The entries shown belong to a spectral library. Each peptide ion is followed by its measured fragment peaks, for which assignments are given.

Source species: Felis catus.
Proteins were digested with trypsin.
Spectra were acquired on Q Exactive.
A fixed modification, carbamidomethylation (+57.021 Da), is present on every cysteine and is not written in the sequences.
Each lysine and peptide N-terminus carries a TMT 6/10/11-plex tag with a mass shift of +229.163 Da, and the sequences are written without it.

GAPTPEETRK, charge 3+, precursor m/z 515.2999
110.072,"264"
112.087,"78" (imm(R-NH3))
175.120,"202"
175.157,"88"
188.160,"110"
199.108,"149"
227.103,"102"
230.171,"999" (tag ion)
232.141,"242"
248.181,"128"
255.666,"77"
276.167,"102"
279.134,"138"
287.192,"147" (b1)
317.216,"307" (y3²⁺)
330.235,"201" (a2)
339.234,"93"
358.229,"466" (b2)
361.745,"182"
375.742,"135"
376.279,"247" (y1)
381.740,"161" (y4²⁺)
433.275,"116"
486.272,"110" (y6-NH3²⁺)
494.784,"83" (y6²⁺)
500.626,"139"
512.305,"91"
528.332,"87" (a4)
556.330,"335" (b4)
584.818,"84" (b9²⁺)
593.827,"364" (y8²⁺)
613.420,"80"
616.399,"140" (y3-NH3)
657.860,"85"
693.385,"250"
693.886,"592"
745.435,"81" (y4-NH3)
782.423,"111" (b6)
874.481,"87" (y5-NH3)
911.465,"82" (b7)
Confidence in the match: 99%